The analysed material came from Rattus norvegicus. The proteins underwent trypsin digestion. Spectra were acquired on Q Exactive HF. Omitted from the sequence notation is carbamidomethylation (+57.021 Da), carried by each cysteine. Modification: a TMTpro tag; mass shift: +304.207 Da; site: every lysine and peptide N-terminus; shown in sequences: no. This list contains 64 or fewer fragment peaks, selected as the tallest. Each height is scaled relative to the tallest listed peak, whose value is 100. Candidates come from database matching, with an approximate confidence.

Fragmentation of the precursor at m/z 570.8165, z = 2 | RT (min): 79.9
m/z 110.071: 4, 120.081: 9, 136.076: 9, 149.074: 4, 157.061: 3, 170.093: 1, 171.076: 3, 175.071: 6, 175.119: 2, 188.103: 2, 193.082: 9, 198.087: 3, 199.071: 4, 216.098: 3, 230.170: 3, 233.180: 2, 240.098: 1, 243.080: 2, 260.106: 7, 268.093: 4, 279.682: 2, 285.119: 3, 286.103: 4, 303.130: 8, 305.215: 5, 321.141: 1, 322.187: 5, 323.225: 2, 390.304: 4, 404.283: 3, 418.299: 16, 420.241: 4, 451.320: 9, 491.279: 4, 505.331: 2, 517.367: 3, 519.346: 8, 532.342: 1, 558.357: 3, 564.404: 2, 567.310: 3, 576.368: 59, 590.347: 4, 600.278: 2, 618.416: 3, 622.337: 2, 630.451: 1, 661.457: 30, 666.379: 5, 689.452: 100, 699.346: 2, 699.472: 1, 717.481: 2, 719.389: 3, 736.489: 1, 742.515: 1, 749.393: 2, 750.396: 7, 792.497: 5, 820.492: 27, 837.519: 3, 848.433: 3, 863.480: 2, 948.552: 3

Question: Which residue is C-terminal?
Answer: S, serine.

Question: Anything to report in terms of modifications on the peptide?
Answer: No reportable modification.

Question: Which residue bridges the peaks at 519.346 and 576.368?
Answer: A gap of 57.022 fits glycine (G), residue mass 57.021.

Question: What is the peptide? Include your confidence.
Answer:
#1 LTGLMQSS 99%

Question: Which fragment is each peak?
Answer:
175.071 → y2-H2O
188.103 → QS-CO internal
193.082 → y2
198.087 → QS-H2O internal
216.098 → QS internal
260.106 → MQ internal
303.130 → y3-H2O
305.215 → intact tag
321.141 → y3
390.304 → a1
418.299 → b1
519.346 → b2
558.357 → b3-H2O
576.368 → b3
661.457 → a4
689.452 → b4
792.497 → a5
820.492 → b5
948.552 → b6

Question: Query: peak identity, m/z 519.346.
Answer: m/z 519.346 is identified as b2, representing the first 2 residues (LT), charge 1+.

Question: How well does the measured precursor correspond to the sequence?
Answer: Theory gives m/z 570.8163; the error is then +0.3 ppm.

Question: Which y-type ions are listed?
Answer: y2 and y3.

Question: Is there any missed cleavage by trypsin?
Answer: Zero missed sites.